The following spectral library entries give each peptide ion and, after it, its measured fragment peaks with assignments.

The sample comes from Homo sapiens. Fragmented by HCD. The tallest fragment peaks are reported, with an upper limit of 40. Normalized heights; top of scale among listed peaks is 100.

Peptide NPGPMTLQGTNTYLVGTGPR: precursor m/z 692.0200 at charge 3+
129.103 10
136.077 65 imm(Y)
155.083 4 PG internal
173.130 15
185.165 4
195.077 5 b2-NH3
198.088 4 TN-H2O internal
212.105 16 b2
216.099 9 TN internal
252.100 4 b3-NH3
253.095 8
284.011 5
313.025 5
329.196 18 y3
430.243 14 y4
487.266 100 y5
497.223 4 b5
580.264 4 b6-H2O
586.335 93 y6
589.279 5
597.789 26
598.282 23
606.794 20
665.821 9
679.320 4
694.324 4 b7-NH3
699.419 84 y7
711.344 9
786.082 4
822.391 4 b8-NH3
839.416 12 b8
862.484 47 y8
885.963 4
896.459 4
963.536 17 y9
1077.574 13 y10
1111.532 4 b11
1194.568 11 b12-H2O
1212.586 5 b12
1218.632 4 y12-NH3
Assignment confidence: 0.90